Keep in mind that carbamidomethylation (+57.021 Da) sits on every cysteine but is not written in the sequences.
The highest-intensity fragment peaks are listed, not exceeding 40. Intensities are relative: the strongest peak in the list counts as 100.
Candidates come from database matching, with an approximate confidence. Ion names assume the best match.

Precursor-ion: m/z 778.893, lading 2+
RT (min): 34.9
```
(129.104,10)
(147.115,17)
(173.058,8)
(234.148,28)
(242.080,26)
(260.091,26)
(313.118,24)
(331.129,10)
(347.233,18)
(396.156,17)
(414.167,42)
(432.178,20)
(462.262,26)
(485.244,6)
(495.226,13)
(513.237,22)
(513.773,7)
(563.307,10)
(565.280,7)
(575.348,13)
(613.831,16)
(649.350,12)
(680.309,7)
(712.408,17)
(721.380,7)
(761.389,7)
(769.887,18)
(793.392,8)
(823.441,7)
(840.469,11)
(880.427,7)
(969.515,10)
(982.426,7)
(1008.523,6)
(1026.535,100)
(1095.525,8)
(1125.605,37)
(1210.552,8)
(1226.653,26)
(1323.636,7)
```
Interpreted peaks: 147.115: y1 +K, 234.148: y2 +S, 347.233: y3 +L, 462.262: y4 +D, 575.348: y5 +I, 712.408: y6 +H, 840.469: y7 +Q, 969.515: y8 +E, 1026.535: y9 +G, 513.773: y9²⁺, 1125.605: y10 +V, 563.307: y10²⁺, 1226.653: y11 +T, 613.831: y11²⁺, 649.350: y12²⁺ +A, 721.380: y14²⁺ +GS, 173.058: b2 +DG, 260.091: b3 +S, 331.129: b4 +A, 432.178: b5 +T, 1095.525: b11, 1210.552: b12 +D, 1323.636: b13 +L, 129.104: y1-H2O, 823.441: y7-NH3, 1008.523: y9-H2O, 242.080: b3-H2O, 313.118: b4-H2O, 414.167: b5-H2O, 513.237: b6-H2O, 769.887: p-H2O²⁺
ID: DGSATVGEQHIDLSK [0.99]
Elemental formula: C64H105N19O26
Monoisotopic mass: 1555.7478 Da
Cleavages seen: 14 of 14
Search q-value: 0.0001
Protein match: DNA-binding response regulator (CKN69_08240, A0A2R7ZZC3)
Position in protein: 141-155
Species: Carnobacterium divergens
Neutral mass: 1555.771 Da
Order taken from the database: none

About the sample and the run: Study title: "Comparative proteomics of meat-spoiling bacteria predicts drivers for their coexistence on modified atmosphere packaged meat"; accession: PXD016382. Conditions of this sample: material: bacterial cells; medium: meat simulation medium; time: exponential growth phase. The peptides come from proteins digested with trypsin. MS instrument: Q Exactive HF-X | fragmentation: HCD.